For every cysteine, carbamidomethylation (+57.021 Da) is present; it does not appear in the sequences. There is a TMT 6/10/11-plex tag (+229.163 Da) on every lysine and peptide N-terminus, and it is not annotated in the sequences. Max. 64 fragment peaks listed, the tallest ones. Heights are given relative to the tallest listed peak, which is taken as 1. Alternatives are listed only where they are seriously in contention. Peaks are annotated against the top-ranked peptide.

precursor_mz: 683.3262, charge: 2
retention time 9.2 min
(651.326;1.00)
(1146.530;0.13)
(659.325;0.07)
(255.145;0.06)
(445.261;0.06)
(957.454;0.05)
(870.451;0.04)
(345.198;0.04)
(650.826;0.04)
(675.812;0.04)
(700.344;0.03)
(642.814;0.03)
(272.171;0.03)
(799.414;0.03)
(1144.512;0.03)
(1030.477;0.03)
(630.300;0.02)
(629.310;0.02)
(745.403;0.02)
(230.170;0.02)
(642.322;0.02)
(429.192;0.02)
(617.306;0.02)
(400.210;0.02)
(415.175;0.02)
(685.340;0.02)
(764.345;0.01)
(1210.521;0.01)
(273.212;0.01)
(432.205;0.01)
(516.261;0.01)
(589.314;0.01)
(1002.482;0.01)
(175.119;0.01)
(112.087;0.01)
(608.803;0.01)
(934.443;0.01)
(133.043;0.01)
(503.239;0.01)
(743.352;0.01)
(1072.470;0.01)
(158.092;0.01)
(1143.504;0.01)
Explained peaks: 175.119 (y1) | 272.171 (y2) | 432.205 (y3) | 503.239 (y4) | 345.198 (b1) | 516.261 (b3) | 617.306 (b4) | 764.345 (b5) | 934.443 (b7) | 158.092 (y1-NH3) | 255.145 (y2-NH3) | 415.175 (y3-NH3) | 685.340 (y6-CH4SO) | 957.454 (y9-CH4SO) | 700.344 (b5-CH4SO) | 799.414 (b6-CH4SO) | 870.451 (b7-CH4SO) | 1030.477 (b8-CH4SO) | 589.314 (a4) | 651.326 (p-CH4SO^2) | 112.087 (imm. R-NH3) | 133.043 (imm. C(cam)) | 230.170 (cleaved tag)
Suggested sequence: DGNTM[+15.9949]VACPR, 0.90
PTMs: oxidation on M5; Molecular formula: C51[13C]4H93N16[15N]O19S2; Error: -0.1 ppm; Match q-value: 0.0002; Protein match: Ovoinhibitor (SPINK5, P10184); Neutral mass: 1364.638 Da; Order not shown by the fragments: G2-N3

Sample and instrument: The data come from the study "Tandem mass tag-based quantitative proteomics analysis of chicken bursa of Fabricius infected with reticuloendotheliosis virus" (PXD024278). Sample species: Gallus gallus. Sample details: strain: specific-pathogen-free chicken; material: bursa of Fabricius; fraction: 5. The peptides come from proteins digested with trypsin. The measurements used Q Exactive Plus as the mass spectrometer and HCD for fragmentation.